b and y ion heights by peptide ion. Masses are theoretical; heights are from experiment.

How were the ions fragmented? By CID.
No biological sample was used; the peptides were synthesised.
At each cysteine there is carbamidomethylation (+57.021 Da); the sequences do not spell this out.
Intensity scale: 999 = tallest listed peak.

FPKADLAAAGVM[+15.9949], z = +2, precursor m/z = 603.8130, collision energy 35
245.128  20 "b2"; 265.122  160 "y2"; 322.143  170 "y3"; 373.223  40 "b3"; 393.180  250 "y4"; 407.727  20 "b8^2"; 443.245  40 "b9^2"; 444.261  30 "b4";
464.217  190 "y5"; 471.756  300 "b10^2"; 521.290  240 "b11^2"; 530.279  120 "y11^2"; 535.254  110 "y6"; 559.287  120 "b5"; 648.339  40 "y7"; 672.372  130 "b6";
743.409  360 "b7"; 763.365  10 "y8"; 814.446  509 "b8"; 834.403  30 "y9"; 885.483  559 "b9"; 942.504  360 "b10"; 962.498  30 "y10"; 1041.573  999 "b11"

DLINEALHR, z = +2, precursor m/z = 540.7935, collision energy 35
175.119  60 "y1"; 229.118  290 "b2"; 312.178  240 "y2"; 313.174  40 "y5^2"; 342.202  90 "b3"; 370.196  130 "y6^2"; 425.262  210 "y3"; 426.738  659 "y7^2";
456.245  40 "b4"; 483.280  320 "y8^2"; 496.299  410 "y4"; 585.288  80 "b5"; 625.342  280 "y5"; 656.325  70 "b6"; 739.385  999 "y6"; 769.409  50 "b7";
852.469  240 "y7"; 906.468  110 "b8"

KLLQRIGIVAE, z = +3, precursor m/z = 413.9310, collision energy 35
148.060  140 "y1"; 219.098  100 "y2"; 318.166  30 "y3"; 320.219  10 "b5^2"; 376.761  20 "b6^2"; 379.232  60 "y7^2"; 405.271  60 "b7^2"; 461.813  110 "b8^2";
511.348  729 "b9^2"; 546.866  999 "b10^2"; 556.345  20 "y10^2"

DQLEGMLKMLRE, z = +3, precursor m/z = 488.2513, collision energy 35
209.126  10 "y3^2"; 244.093  120 "b2"; 304.162  20 "y2"; 338.694  20 "y5^2"; 357.177  20 "b3"; 395.236  20 "y6^2"; 417.246  20 "y3"; 460.756  30 "y7^2";
548.286  50 "y4"; 553.788  180 "y9^2"; 610.331  999 "y10^2"; 674.281  10 "b6"; 676.381  10 "y5"

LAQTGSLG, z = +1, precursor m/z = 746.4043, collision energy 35
313.187  53 "b3"; 414.235  80 "b4"; 434.225  213 "y5"; 471.256  93 "b5"; 558.288  266 "b6"; 562.283  213 "y6"; 633.320  13 "y7"; 671.372  999 "b7"

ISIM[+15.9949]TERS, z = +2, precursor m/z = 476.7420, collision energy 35
201.123  150 "b2"; 262.151  90 "y2"; 314.207  40 "b3"; 320.142  20 "y5^2"; 376.684  999 "y6^2"; 391.194  100 "y3"; 420.200  100 "y7^2"; 424.221  390 "b7^2";
461.243  200 "b4"; 492.241  400 "y4"; 562.291  20 "b5"; 639.277  529 "y5"; 691.333  10 "b6"; 752.361  390 "y6"; 839.393  260 "y7"